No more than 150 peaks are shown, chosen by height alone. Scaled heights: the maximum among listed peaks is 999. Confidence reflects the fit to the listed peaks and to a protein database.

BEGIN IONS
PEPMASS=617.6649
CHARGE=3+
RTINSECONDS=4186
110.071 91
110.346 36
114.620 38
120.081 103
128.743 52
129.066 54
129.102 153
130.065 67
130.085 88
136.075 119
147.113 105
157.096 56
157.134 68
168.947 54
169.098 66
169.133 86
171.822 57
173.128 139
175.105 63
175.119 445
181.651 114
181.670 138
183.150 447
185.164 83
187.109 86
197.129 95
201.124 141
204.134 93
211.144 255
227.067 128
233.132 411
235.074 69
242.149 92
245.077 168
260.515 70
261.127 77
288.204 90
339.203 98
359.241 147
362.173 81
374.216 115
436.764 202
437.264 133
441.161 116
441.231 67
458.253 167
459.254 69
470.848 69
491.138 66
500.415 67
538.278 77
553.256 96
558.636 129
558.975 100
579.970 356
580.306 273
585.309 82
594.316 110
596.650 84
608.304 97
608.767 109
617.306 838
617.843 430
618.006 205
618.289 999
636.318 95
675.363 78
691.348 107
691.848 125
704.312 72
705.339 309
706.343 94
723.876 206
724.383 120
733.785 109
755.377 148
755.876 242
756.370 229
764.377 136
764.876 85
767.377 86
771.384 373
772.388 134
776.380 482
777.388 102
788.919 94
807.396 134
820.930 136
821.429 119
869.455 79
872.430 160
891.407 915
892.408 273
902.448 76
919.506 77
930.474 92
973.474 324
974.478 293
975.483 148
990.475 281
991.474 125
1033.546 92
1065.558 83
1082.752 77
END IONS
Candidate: LPIQQAAQAHELM(ox)LSGK
Estimated confidence: firm, 99%
Calculated monoisotopic mass: 1849.9720 Da; Precursor mass error: +0.5 ppm; Matched intensity: 25%; Bonds covered: 8 of 16; Protein: Probable oxidoreductase (Rv3777, P72043); Position in protein: 303-319; Neutral mass: 1849.973 Da; Residues whose order the peaks leave open: A6-A9, H10-E11, L12-S15
Interpreted peaks: 147.113 = y1+, 204.134 = y2+, 930.474 = y8+, 636.318 = y12++, 764.377 = y14++, 820.930 = y15++, 869.455 = y16++, 579.970 = y16+++, 211.144 = b2+, 594.316 = b11++, 129.102 = y1-H2O+, 130.085 = y1-NH3+, 187.109 = y2-NH3+, 776.380 = y7-NH3+, 691.348 = y13-H2O++, 691.848 = y13-NH3++, 755.377 = y14-H2O++, 755.876 = y14-NH3++, 585.309 = b11-H2O++, 183.150 = a2+, 339.203 = internal-PIQ, 110.071 = immonium H, 580.306 = y16+++ isotope, 764.876 = y14++ isotope, 777.388 = y7-NH3+ isotope, 821.429 = y15++ isotope

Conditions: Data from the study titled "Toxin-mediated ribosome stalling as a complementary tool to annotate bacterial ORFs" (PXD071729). Species sampled: Mycobacterium tuberculosis H37Rv. Proteins were subjected to digestion with trypsin. Spectrometer: Orbitrap Eclipse.